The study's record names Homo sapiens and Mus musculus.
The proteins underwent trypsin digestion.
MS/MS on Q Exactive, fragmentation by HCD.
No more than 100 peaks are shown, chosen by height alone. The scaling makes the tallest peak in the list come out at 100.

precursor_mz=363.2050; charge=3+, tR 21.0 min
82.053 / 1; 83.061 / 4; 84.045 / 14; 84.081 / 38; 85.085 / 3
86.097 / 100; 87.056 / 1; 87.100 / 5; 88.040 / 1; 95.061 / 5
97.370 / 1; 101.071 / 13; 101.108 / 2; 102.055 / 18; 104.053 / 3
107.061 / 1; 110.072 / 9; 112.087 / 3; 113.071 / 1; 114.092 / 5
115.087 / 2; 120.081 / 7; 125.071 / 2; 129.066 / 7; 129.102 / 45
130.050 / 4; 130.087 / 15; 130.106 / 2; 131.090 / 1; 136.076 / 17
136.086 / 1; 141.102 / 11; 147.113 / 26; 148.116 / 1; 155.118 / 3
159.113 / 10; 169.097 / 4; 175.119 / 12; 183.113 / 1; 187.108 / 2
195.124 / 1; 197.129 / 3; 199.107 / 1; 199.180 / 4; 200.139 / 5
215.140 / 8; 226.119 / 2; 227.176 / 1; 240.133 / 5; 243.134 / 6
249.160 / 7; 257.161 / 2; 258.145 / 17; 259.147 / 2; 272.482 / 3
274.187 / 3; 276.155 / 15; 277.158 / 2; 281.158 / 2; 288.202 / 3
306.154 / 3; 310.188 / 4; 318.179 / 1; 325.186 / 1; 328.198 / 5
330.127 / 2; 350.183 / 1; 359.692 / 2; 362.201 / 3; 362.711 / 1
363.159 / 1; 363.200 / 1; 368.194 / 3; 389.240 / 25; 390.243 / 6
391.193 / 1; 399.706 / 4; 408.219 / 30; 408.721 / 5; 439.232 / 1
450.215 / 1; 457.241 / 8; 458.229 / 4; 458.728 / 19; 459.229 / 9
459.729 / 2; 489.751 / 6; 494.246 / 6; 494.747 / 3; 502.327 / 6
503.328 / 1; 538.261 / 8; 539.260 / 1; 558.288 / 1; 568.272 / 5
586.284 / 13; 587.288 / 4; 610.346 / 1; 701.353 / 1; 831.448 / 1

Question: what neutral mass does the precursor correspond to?
The neutral mass is 1086.593 Da, from (m/z − 1.00728) × 3.

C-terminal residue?
K (lysine).

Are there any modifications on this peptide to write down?
No.

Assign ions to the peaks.
147.113 (y1+), 276.155 (y2+), 389.240 (y3+), 195.124 (y3++), 502.327 (y4+), 831.448 (y7+), 129.066 (b2+), 257.161 (b3+), 328.198 (b4+), 457.241 (b5+), 586.284 (b6+), 350.183 (b7++), 129.102 (y1-H2O+), 130.087 (y1-NH3+), 258.145 (y2-H2O+), 240.133 (b3-NH3+), 310.188 (b4-H2O+), 439.232 (b5-H2O+), 568.272 (b6-H2O+), 101.071 (a2+), 558.288 (a6+), 199.180 (int(IL-CO)), 200.139 (int(AK)), 215.140 (int(EI-CO)), 227.176 (int(IL)), 243.134 (int(EI)), 330.127 (int(AEE)), 84.045 (E-H2O immonium), 84.081 (K-NH3 immonium), 86.097 (L/I immonium), 101.108 (K immonium), 102.055 (E immonium), 85.085 (K-NH3 immonium isotope), 87.100 (L/I immonium isotope), 130.106 (y1-H2O+ isotope), 131.090 (y1-NH3+ isotope), 148.116 (y1+ isotope), 259.147 (y2-H2O+ isotope), 277.158 (y2+ isotope), 390.243 (y3+ isotope), 503.328 (y4+ isotope), 587.288 (b6+ isotope)

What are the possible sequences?
GAKAEEILEK, 0.99

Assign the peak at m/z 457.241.
The ion b5+ accounts for m/z 457.241: the first 5 residues (GAKAE), charge 1+.